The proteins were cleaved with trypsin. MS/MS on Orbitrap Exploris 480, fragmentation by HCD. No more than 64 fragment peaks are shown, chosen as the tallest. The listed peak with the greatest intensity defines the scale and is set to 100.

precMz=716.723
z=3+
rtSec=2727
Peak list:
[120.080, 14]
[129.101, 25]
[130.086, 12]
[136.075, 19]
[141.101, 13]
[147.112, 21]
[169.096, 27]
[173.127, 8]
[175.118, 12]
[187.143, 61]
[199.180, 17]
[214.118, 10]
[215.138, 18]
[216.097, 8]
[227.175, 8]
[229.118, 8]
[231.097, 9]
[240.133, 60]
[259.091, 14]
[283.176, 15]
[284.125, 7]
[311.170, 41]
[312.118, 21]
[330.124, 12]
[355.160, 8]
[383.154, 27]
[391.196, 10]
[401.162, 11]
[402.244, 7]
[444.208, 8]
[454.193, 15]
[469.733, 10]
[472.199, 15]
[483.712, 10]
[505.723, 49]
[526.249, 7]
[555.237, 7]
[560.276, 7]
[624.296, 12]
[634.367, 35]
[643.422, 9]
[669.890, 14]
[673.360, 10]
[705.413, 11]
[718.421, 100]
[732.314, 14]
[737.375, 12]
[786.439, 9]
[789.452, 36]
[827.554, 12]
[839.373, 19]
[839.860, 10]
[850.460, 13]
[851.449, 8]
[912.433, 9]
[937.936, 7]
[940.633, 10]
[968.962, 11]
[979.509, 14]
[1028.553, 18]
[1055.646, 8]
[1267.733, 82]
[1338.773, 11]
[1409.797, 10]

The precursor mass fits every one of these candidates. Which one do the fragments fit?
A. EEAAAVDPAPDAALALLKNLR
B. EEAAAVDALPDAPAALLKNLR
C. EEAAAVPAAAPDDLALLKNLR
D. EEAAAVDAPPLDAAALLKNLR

The answer is C.

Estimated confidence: 0.99
Assignments: 175.118 is y1, 402.244 is y3, 643.422 is y5, 827.554 is y7, 940.633 is y8, 1055.646 is y9, 1267.733 is y11, 634.367 is y11^2, 1338.773 is y12, 669.890 is y12^2, 1409.797 is y13, 705.413 is y13^2, 789.452 is y15^2, 259.091 is b2, 330.124 is b3, 401.162 is b4, 472.199 is b5, 312.118 is b3-H2O, 383.154 is b4-H2O, 454.193 is b5-H2O, 231.097 is a2, 444.208 is a5, 214.118 is int(AAA), 240.133 is int(PAA), 284.125 is int(APD), 311.170 is int(PAAA), 355.160 is int(AAPD)